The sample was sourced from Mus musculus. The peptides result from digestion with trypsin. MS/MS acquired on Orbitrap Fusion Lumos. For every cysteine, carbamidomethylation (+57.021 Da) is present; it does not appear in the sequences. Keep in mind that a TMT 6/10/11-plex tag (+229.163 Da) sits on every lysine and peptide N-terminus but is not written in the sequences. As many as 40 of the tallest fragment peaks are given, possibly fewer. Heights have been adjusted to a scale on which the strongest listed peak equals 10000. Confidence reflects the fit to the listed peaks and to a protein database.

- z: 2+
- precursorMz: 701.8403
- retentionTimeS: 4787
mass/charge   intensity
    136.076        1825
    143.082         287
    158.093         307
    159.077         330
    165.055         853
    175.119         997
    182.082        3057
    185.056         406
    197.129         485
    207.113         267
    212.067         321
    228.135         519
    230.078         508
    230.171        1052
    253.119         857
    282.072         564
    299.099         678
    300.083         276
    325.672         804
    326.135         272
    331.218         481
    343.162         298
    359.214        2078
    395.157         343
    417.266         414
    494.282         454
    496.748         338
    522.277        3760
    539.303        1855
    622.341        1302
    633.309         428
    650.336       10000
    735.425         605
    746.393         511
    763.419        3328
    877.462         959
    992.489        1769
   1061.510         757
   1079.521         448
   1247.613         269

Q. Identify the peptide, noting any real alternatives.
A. EYQLNDSAAY
Certainty: 0.99

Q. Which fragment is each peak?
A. b3 = 650.34; b2 = 522.28; b4 = 763.42; y1 = 182.08; b1 = 359.21; Imm-Y = 136.08; b6 = 992.49; a3 = 622.34; whole tag = 230.17; b5 = 877.46; y2 = 253.12; b7-H2O = 1061.51; a4 = 735.43; internal-LN = 228.14; b4-NH3 = 746.39; internal-ND = 230.08; a1 = 331.22; a2 = 494.28; b7 = 1079.52; b3-NH3 = 633.31; internal-SA = 159.08; internal-LND = 343.16; internal-AA = 143.08

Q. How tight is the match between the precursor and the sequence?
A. We calculate m/z 701.8380, so the error is +3.2 ppm.